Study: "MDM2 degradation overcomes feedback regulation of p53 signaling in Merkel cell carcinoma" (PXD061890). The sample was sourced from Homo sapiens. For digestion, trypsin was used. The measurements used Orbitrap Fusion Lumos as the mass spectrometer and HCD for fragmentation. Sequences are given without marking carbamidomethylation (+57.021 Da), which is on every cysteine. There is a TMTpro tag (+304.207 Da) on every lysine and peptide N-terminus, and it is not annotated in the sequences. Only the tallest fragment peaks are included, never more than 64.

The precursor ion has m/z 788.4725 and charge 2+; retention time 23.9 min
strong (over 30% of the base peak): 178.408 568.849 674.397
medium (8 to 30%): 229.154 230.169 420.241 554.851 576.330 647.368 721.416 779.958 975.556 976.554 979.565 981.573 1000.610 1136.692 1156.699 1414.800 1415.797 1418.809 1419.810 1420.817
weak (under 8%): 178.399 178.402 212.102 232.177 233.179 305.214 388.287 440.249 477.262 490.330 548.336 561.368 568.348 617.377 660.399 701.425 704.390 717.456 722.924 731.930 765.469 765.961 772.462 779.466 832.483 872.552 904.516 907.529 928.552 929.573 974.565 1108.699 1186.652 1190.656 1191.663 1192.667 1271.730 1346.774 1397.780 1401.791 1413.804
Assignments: 229.154 [y2], 305.214 [cleaved tag], 420.241 [b1], 440.249 [y4], 477.262 [b2], 548.336 [a3], 561.368 [int AGK], 568.849 [b6^2+], 576.330 [b3], 617.377 [b7^2+], 647.368 [b4], 674.397 [b8^2+], 701.425 [int GKPN], 704.390 [b5], 722.924 [b9^2+], 779.466 [prec-18^2+], 779.958 [prec-17^2+], 872.552 [y5], 929.573 [y6], 1000.610 [y7], 1108.699 [a6], 1136.692 [b6], 1156.699 [y9]
Possible identities:
#1 DGVAGKPNPL: 99%
Molecular formula: C58[13C]14H120N14[15N]4O20; Theoretical neutral mass: 1574.9277 Da; Mass error: +1.7 ppm; Backbone bonds with an ion: 9 of 9; Measured neutral mass: 1574.930 Da; Residues the ladder does not order: none